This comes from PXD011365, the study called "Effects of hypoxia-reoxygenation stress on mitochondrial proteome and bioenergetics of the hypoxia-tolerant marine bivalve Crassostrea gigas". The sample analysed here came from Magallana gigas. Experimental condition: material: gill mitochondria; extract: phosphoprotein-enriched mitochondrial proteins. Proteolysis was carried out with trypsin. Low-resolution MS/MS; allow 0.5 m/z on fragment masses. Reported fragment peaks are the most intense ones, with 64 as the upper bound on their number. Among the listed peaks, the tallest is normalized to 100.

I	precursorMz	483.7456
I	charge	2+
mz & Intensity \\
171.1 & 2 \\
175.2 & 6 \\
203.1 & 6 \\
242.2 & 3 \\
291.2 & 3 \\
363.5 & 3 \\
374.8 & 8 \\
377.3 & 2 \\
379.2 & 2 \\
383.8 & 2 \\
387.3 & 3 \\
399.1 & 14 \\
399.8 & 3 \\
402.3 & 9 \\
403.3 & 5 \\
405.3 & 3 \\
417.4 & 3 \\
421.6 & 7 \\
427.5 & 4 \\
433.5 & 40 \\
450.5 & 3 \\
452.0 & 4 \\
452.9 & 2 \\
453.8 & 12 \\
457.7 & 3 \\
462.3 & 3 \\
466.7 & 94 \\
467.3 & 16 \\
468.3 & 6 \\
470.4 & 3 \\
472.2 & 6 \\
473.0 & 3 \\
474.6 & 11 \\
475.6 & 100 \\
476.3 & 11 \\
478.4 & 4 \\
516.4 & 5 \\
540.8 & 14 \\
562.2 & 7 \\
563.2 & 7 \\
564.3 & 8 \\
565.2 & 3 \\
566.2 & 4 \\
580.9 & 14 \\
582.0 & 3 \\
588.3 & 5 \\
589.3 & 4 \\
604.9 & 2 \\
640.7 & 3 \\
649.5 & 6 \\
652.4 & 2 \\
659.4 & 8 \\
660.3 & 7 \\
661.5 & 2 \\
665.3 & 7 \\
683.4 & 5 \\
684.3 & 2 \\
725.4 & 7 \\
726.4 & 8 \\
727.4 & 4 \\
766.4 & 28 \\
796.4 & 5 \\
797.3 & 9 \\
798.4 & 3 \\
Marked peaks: 175.2 -> y1, 402.3 -> y4, 725.4 -> y6, 796.4 -> y7, 399.1 -> y7(2+), 171.1 -> b2, 242.2 -> b3, 405.3 -> b4, 387.3 -> b4-H2O, 474.6 -> p-H2O(2+), 475.6 -> p-NH3(2+)
Proposed peptide: GLAYC[+57.0215]GAVR
Match confidence: 95%
Modified residues: carbamidomethylation on C5
Chemical formula: C41H67N13O12S
Calculated monoisotopic mass: 965.4753 Da
Error: +1.4 ppm
Explained intensity: 28%
Bond coverage: 5 of 8
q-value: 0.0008
Order taken from the database: G1-L2, G6-V8